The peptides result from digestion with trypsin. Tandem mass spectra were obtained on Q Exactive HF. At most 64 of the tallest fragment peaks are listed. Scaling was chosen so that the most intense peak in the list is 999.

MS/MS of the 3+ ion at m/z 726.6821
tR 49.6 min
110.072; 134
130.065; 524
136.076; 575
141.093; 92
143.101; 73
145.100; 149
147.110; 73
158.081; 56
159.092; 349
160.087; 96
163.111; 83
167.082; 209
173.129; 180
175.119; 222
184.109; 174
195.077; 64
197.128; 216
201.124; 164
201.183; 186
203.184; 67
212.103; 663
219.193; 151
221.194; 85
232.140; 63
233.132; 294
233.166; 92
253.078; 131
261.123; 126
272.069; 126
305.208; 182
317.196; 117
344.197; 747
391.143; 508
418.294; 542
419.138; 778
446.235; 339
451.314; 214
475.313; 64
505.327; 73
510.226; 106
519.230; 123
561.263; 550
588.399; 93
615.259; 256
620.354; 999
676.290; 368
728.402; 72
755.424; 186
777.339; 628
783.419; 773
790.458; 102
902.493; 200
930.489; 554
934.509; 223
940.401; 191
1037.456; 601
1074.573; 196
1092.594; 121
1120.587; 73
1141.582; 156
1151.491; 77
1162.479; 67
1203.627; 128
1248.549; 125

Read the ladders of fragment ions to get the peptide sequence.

Given a precursor m/z of 726.6821 and a charge of 3+, the neutral mass equals 2177.024 Da.

y ladder (C-terminus first), start = water + proton (19.018):
y1 175.119: +156.101 = R
y3 317.196: +142.077 = possibly A + A
y4 446.235: +129.039 = E
y5 561.263: +115.028 = D
y6 676.290: +115.027 = possibly D
y7 777.339: +101.049 = T
y8 940.401: +163.062 = Y
y9 1037.456: +97.055 = P
y10 1151.491: +114.035 = N
y11 1248.549: +97.058 = P
From: last y ion; to: whole peptide (MH+); difference: 929.48 = a gap (residues unknown)

b ions: N-terminus first, starting mass one proton (1.007):
b1 418.294: +417.287 = L/I with the terminal +304.21
b2 505.327: +87.033 = S
b3 620.354: +115.027 = D
b4 783.419: +163.065 = Y
b5 930.489: +147.070 = F
b7 1141.582: +211.093 = a gap consistent with N + P

Together the steps give [+304.2054]-LSDYFPNPYT[115.027 Da]DE[142.077 Da]R, with each open stretch written as its mass. Each L may be isoleucine.

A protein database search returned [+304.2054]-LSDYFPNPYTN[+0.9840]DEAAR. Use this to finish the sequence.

- N[+0.9840]: calculated 115.027, observed 115.027
- AA: calculated 142.074, observed 142.077
The peptide's calculated mass is 2177.022 Da.

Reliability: secure
Ions assigned:
* 136.076 = imm(Y)
* 175.119 = y1
* 184.109 = int. PN-CO
* 212.103 = int. PN
* 261.123 = int. PY
* 317.196 = y3
* 418.294 = b1
* 446.235 = y4
* 505.327 = b2
* 510.226 = y9-H2O++
* 519.230 = y9++
* 561.263 = y5
* 620.354 = b3
* 676.290 = y6
* 755.424 = a4
* 777.339 = y7
* 783.419 = b4
* 902.493 = a5
* 930.489 = b5
* 940.401 = y8
* 1037.456 = y9
* 1141.582 = b7
* 1151.491 = y10
* 1248.549 = y11